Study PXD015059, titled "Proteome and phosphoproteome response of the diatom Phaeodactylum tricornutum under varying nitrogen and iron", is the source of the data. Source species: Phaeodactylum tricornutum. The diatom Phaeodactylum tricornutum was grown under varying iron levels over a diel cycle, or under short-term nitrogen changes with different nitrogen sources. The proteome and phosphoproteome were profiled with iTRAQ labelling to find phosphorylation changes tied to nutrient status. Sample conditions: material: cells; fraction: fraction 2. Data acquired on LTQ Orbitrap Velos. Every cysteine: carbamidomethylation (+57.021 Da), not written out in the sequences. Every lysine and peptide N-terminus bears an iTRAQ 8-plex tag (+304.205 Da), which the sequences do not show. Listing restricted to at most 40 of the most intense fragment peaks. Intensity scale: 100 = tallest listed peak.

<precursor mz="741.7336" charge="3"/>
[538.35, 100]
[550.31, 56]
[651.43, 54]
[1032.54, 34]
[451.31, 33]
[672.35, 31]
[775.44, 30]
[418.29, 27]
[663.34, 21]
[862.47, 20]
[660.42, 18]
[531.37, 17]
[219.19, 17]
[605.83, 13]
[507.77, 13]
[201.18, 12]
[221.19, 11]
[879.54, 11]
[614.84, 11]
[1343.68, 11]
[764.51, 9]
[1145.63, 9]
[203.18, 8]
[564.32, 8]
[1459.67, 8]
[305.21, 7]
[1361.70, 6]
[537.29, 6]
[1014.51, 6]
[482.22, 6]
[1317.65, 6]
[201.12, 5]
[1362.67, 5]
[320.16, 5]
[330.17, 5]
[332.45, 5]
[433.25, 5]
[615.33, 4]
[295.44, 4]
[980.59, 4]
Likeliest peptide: LLEDSTS(ph)LTDLLSK 0.50 or LLEDST(ph)SLTDLLSK 0.30 or LLEDS(ph)TSLTDLLSK 0.15
Same sequence; the site is what is uncertain.
Identified fragments for the first candidate:
- 451.31: y1
- 538.35: y2
- 651.43: y3
- 764.51: y4
- 879.54: y5
- 980.59: y6
- 1361.70: y9
- 418.29: b1
- 531.37: b2
- 660.42: b3
- 775.44: b4
- 862.47: b5
- 1459.67: b10
- 672.35: y9-H2O²⁺
- 1032.54: b7-H3PO4
- 1145.63: b8-H3PO4
- 201.12: int LS
- 330.17: int LTD
- 305.21: tag ion